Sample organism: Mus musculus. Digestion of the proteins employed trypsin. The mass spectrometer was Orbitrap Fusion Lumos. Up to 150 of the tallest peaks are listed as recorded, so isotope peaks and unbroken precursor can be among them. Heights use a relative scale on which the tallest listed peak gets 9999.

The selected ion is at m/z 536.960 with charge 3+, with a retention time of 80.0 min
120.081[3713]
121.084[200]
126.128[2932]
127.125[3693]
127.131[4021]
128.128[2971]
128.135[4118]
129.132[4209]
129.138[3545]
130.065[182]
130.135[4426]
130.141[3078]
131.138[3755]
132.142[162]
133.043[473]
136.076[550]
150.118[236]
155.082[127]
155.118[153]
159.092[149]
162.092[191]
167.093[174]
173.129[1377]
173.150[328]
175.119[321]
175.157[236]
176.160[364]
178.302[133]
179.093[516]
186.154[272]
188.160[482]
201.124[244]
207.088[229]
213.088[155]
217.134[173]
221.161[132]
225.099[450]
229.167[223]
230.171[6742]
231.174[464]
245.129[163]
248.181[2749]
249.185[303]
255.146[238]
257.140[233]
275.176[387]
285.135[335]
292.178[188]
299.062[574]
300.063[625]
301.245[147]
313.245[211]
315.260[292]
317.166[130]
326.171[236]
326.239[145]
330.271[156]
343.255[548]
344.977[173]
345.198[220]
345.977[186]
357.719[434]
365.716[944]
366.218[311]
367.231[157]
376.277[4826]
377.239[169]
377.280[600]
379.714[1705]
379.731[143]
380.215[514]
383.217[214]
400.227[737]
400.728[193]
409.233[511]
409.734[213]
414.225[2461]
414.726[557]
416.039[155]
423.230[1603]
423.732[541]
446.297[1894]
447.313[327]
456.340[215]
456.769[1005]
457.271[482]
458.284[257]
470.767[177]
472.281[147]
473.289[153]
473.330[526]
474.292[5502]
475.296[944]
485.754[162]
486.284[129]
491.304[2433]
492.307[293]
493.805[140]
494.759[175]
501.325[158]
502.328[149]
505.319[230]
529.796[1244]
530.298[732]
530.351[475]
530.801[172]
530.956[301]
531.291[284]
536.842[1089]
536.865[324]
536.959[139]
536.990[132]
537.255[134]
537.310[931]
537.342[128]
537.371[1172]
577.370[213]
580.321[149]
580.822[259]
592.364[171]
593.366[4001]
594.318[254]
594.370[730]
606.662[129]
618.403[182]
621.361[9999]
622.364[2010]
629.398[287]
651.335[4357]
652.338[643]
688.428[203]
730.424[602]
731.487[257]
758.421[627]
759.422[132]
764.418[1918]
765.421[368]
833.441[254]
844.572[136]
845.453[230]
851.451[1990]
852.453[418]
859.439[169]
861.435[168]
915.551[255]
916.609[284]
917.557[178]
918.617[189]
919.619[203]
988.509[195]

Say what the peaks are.
- y1 +K(tmt), 376.277
- y2 +D, 491.304
- y3 +C(cam), 651.335
- y3²⁺, 326.171
- y4 +L, 764.418
- y5 +S, 851.451
- y6 +H, 988.509
- y6²⁺, 494.759
- b2 +(tmt)-PF, 474.292
- b3 +F, 621.361
- b4 +H, 758.421
- b4²⁺, 379.714
- b5 +S, 845.453
- b5²⁺, 423.230
- y2-H2O, 473.289
- y3-H2O²⁺, 317.166
- y5-H2O, 833.441
- y6-H2O²⁺, 485.754
- b5-H2O²⁺, 414.225
- b6-H2O²⁺, 470.767
- a2, 446.297
- a3, 593.366
- a4, 730.424
- precursor-H2O³⁺, 530.956
- precursor³⁺, 536.959
- internal SL-CO, 173.129
- internal SL, 201.124
- internal HS-H2O, 207.088
- internal HS, 225.099
- internal FH-CO, 257.140
- internal FH, 285.135
- immonium F, 120.081
- immonium C(cam), 133.043
- cleaved tag, 230.171
- reporter ion, 126.128
- reporter ion, 127.125
- reporter ion, 127.131
- reporter ion, 128.128
- reporter ion, 128.135
- reporter ion, 129.132
- reporter ion, 129.138
- reporter ion, 130.135
- reporter ion, 130.141
- reporter ion, 131.138
- immonium F+i, 121.084
- reporter ion+i, 132.142
- cleaved tag+i, 231.174
- y1+i, 377.280
- b4²⁺+i, 380.215
- b5-H2O²⁺+i, 414.726
- b5²⁺+i, 423.732
- b2+i, 475.296
- y2+i, 492.307
- precursor-H2O³⁺+i, 531.291
- a3+i, 594.370
- b3+i, 622.364
- y3+i, 652.338
- b4+i, 759.422
- y4+i, 765.421
- y5+i, 852.453

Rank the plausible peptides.
(tmt)-PFFHSLC(cam)DK(tmt)
Confidence: almost certain
Alternative assignments: none close

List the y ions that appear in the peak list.
y1, y2, y3, y4, y5 and y6.

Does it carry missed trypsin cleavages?
The peptide contains none.

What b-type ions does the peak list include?
b2, b3, b4 and b5.

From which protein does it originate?
Thioredoxin (Txn, P10639), residues 40 to 48.